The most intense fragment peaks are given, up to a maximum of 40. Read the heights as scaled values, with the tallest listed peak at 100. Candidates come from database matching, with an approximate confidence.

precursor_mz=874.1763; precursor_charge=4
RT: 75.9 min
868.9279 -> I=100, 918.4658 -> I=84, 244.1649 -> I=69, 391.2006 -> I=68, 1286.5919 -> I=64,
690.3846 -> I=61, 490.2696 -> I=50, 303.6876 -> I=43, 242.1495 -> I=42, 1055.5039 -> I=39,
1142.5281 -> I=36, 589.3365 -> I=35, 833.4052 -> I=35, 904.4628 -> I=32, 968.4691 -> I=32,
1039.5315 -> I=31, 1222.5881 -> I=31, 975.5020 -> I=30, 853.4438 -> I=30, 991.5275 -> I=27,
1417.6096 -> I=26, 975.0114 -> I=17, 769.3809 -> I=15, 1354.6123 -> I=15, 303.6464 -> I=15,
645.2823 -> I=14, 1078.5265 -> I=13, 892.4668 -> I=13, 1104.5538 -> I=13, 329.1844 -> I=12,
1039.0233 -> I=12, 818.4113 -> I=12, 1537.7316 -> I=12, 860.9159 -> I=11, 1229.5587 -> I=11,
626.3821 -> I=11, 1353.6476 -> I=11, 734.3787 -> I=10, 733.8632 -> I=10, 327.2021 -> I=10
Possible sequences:
1) TVQNSDTVKNHELAQAVIQMGSSSDYTVVM[+15.9949]PK | 99%
Modifications: oxidation on M30; Molecular formula: C147H241N41O53S2; Error: -3.0 ppm; Matched intensity: 79%; Bonds covered: 21 of 31; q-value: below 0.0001; Species: Streptococcus mutans; Neutral mass: 3492.676 Da; Order not fixed by the main ion series: T1-Q3, N4-D6, T7-E12, P31-K32
Assigned peaks: 242.1495 (internal-IQ); 244.1649 (y2); 327.2021 (y3-CH4SO); 329.1844 (b3); 391.2006 (y3); 490.2696 (y4); 589.3365 (y5); 626.3821 (y6-CH4SO); 645.2823 (b6); 690.3846 (y6); 733.8632 (b13(2+)); 769.3809 (b14(2+)); 833.4052 (b15(2+)); 853.4438 (y7); 868.9279 (b16(2+)); 918.4658 (b17(2+)); 968.4691 (y8); 975.0114 (b18(2+)); 1039.0233 (b19(2+)); 1055.5039 (y9); 1104.5538 (b20(2+)); 1142.5281 (y10); 1222.5881 (y12-CH4SO); 1229.5587 (y11); 1286.5919 (y12); 1353.6476 (b12); 1417.6096 (y13); 1537.7316 (b14)

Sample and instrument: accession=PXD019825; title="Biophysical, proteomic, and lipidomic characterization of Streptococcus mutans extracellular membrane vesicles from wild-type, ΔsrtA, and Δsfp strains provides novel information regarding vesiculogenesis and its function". The sample was taken from Streptococcus mutans serotype C. Sample conditions: material: cytoplasmic membrane; medium: Terleckyj defined medium; genotype: wild type. Digestion of the proteins employed trypsin. Acquired on Q Exactive HF.